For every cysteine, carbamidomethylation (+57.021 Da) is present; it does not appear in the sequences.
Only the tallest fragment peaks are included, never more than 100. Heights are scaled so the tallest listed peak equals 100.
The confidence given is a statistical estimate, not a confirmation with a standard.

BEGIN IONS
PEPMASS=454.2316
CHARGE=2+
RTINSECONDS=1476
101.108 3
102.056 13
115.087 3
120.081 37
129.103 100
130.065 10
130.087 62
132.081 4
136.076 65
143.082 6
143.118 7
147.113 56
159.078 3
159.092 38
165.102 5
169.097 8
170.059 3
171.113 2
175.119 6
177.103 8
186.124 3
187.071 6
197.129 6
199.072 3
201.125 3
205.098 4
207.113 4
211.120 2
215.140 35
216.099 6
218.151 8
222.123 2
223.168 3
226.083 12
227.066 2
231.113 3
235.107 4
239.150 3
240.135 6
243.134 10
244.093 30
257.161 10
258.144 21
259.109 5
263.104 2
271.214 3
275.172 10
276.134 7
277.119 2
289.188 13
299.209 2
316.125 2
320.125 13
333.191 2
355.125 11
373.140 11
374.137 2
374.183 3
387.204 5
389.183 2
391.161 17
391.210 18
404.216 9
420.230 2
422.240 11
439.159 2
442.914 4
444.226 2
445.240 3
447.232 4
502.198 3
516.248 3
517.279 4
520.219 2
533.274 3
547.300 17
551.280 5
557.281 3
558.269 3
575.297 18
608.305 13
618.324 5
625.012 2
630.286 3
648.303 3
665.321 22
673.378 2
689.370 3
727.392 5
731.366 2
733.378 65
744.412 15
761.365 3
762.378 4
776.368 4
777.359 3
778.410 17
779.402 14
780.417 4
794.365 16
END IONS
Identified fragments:
129.103 y1-H2O
130.087 y1-NH3
147.113 y1
120.081 imm F
215.140 a2
665.321 y5
258.144 y2-NH3
391.161 int NEF
794.365 y6
102.056 imm E
422.240 y3
257.161 y2-H2O
275.172 y2
243.134 b2
551.280 y4
533.274 y4-H2O
101.108 imm K
648.303 y5-NH3
What it could be: {"IENEFQK": "very high, 99%"}
Elemental formula: C40H62N10O14
Monoisotopic mass: 906.4447 Da
Precursor error: +4.3 ppm
Share of listed intensity explained: 41%
Bonds covered: 6 of 6
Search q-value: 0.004
Probably co-isolated: KGIGFDAAK, 2+, precursor 453.76. Ions: b2 186.124, y2 218.151, y3 289.188, b3 299.209, y4 404.216, y6 608.305, b6 618.324, y8 778.410

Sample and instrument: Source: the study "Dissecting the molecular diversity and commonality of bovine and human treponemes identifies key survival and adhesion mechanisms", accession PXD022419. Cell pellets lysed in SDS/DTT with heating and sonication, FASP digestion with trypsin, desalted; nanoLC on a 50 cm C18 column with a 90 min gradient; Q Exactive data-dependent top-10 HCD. The sample: material: cell pellet. The digest was prepared with trypsin. Note that the instrument was Q Exactive.